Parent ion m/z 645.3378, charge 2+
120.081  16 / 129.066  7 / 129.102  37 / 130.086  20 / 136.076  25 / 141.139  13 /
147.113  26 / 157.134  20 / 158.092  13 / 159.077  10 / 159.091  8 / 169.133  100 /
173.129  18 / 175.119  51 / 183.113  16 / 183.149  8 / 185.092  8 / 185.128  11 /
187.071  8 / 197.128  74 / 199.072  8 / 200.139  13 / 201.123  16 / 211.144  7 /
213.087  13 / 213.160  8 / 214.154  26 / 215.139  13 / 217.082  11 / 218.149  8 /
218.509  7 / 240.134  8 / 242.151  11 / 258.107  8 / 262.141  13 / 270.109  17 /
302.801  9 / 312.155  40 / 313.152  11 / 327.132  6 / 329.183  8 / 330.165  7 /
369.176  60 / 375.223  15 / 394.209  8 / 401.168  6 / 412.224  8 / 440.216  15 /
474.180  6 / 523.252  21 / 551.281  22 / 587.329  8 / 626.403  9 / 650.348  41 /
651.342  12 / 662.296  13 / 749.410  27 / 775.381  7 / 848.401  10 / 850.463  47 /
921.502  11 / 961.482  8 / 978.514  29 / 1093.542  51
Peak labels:
y1 175.12
y5 551.28
y6 650.35
y7 749.41
y8 850.46
y9 921.50
y10 978.51
y11 1093.54
b2 197.13
b3 312.16
b4 369.18
b5 440.22
y1-NH3 158.09
y10-NH3 961.48
b6-H2O 523.25
a2 169.13
internal GA 129.07
internal AD-CO 159.08
internal TV-CO 173.13
internal TV-H2O 183.11
internal AD 187.07
internal TV 201.12
internal GATV 329.18
Candidates, best first: {"(+26)-VADGATVVSTSTR": "90%"}
Modifications: an acetaldehyde adduct on the N-terminus
Calculated mass: 1288.6623 Da
Mass error: -1.0 ppm
Intensity explained: 58%
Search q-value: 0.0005
Neutral mass: 1288.661 Da
Order taken from the database: V1-A2, S9-T12

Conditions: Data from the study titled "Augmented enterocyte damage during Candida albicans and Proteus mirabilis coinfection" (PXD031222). The study covers Candida albicans and Proteus mirabilis HI4320. The sample: strain: HI4320; medium: KBM cell culture medium; treatment: none (unconditioned medium); time: 5 h. Proteins were proteolysed with trypsin. Instrument = Q Exactive HF.